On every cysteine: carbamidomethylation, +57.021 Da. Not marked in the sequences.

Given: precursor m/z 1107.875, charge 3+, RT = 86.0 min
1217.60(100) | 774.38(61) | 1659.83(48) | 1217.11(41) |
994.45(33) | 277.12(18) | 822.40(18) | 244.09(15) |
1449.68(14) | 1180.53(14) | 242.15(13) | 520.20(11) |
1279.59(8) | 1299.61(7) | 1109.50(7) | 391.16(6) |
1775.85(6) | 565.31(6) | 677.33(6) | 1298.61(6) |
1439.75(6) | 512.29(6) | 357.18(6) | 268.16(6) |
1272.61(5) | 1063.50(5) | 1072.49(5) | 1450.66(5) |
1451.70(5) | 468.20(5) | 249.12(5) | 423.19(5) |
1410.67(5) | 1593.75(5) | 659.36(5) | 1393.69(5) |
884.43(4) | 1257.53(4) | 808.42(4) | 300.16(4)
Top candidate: FENELGAQPPLGFFDPLGLVADGDQEKFDR
Match confidence: 0.90
Chemical formula: C151H221N37O48
Monoisotopic mass: 3320.5990 Da
Share of listed intensity explained: 56%
Bond coverage: 13 of 29
Precursor neutral mass: 3320.603 Da
Peptide ends: one end was not made by the enzyme
Order taken from the database: F1-E2, L5-Q8, P9-L11, G12-D15, P16-L17, G18-L19, G23-D24, Q25-E26, K27-R30
What each peak is: 1659.83 [y15], 1217.11 [y22^2+], 994.45 [y8], 277.12 [b2], 822.40 [y6], 244.09 [internal EN], 1449.68 [y13], 1180.53 [y10], 242.15 [internal LGA], 520.20 [b4], 1279.59 [y11], 1109.50 [y9], 391.16 [b3], 565.31 [y4], 677.33 [y5-17], 512.29 [internal PPLGF], 357.18 [internal NEL], 268.16 [internal PLG], 1272.61 [y23-17^2+], 1063.50 [y19^2+], 249.12 [a2], 659.36 [internal PPLGFF], 300.16 [internal ELG]

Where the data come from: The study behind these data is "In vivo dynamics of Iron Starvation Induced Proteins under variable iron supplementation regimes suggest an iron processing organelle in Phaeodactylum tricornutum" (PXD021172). Species sampled: Phaeodactylum tricornutum. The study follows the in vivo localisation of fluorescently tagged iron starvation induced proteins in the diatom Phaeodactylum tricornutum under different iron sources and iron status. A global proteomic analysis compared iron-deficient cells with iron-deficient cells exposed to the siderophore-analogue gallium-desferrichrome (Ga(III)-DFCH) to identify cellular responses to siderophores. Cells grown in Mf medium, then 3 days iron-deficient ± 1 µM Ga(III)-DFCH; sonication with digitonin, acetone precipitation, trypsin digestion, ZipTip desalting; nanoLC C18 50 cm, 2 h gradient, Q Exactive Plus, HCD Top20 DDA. Conditions of this sample: material: cells. Protease for the digest: trypsin. These spectra were measured on Q Exactive Plus.